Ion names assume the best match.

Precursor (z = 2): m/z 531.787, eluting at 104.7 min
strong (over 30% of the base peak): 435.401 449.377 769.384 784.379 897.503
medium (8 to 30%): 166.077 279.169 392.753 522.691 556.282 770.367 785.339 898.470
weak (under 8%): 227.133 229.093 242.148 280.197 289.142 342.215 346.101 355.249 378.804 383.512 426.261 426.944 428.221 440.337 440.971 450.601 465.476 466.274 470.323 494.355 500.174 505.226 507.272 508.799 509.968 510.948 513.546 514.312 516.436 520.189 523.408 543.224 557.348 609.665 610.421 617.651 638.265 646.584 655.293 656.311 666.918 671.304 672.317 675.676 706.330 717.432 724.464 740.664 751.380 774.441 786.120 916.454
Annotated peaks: 279.169 is y2, 507.272 is y4, 717.432 is y6, 774.441 is y7, 289.142 is b2, 556.282 is b5, 671.304 is b6, 784.379 is b7, 897.503 is b8, 916.454 is y8-H2O, 672.317 is b6+i
Best candidate: KC[+57.0215]GPIDLLF (99%)
Mods: carbamidomethylation on C2
Chemical formula: C49H79N11O13S
Share of listed intensity explained: 34%
Bonds covered: 6 of 8
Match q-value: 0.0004
Order taken from the database: K1-C2, P4-I5

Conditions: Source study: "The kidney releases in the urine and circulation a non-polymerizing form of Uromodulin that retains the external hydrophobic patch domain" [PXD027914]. The biological material was derived from Homo sapiens. Sample conditions: method: Orbitrap Fusion Lumos, chymotrypsin digest, CID. Peptides were produced with chymotrypsin as the protease. These are CID spectra.